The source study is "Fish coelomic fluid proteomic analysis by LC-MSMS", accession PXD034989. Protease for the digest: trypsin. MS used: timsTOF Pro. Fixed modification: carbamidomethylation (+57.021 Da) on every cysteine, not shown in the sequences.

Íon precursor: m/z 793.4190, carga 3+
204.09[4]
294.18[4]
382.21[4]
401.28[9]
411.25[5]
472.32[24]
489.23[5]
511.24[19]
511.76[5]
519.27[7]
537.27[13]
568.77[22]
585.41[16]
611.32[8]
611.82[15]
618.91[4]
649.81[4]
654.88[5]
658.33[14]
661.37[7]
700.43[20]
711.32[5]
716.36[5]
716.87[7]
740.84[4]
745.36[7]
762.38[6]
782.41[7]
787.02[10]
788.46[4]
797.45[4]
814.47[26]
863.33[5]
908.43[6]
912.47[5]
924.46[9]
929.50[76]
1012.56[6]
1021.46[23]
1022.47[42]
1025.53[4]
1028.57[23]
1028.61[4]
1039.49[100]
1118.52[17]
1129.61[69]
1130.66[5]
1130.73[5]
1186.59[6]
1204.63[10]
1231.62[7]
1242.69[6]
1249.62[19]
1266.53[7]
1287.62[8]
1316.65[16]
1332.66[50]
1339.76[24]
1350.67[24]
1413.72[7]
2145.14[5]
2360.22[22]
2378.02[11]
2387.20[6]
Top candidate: QSIAHPQYNPLTVDNDIALLR
Confidence: almost certain
Calculated mass: 2377.2390 Da
Precursor mass error: -1.6 ppm
Backbone bonds with an ion: 13 of 20
Observed mass: 2377.235 Da
Annotated peaks: 382.21: b4-H2O | 401.28: y3 | 472.32: y4 | 511.24: b9-H2O++ | 519.27: b5-H2O | 537.27: b5 | 568.77: b10++ | 585.41: y5 | 661.37: y12-H2O++ | 700.43: y6 | 716.36: b13-H2O++ | 716.87: b13-NH3++ | 745.36: b7-NH3 | 762.38: b7 | 797.45: y7-NH3 | 814.47: y7 | 908.43: b8-NH3 | 912.47: y8-NH3 | 929.50: y8 | 1022.47: b9-NH3 | 1025.53: y18++ | 1028.57: y9 | 1039.49: b9 | 1118.52: b10-H2O | 1129.61: y10 | 1231.62: b11-H2O | 1242.69: y11 | 1249.62: b11 | 1332.66: b12-H2O | 1339.76: y12 | 1350.67: b12 | 2145.14: y19-H2O